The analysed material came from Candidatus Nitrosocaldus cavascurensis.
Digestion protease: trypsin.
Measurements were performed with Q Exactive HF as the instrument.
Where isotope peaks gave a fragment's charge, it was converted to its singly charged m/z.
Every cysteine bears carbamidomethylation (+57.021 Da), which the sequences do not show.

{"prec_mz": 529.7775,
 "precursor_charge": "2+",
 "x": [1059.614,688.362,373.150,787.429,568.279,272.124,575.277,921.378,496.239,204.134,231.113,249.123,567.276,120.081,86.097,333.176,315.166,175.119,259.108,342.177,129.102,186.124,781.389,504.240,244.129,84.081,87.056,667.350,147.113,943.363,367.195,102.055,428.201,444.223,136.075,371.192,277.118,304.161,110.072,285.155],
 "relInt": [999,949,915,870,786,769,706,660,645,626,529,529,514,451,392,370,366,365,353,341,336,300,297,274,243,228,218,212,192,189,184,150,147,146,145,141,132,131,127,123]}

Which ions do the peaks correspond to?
{"86.097": "Imm-L/I", "102.055": "Imm-E", "175.119": "y1", "244.129": "a3", "272.124": "b3", "304.161": "y2", "371.192": "b4", "504.240": "y4", "575.277": "y5", "688.362": "y6", "787.429": "y7"}

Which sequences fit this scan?
DGVVLAAEER
Estimated confidence: 99%
Alternatives: n/a

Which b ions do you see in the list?
b3 and b4.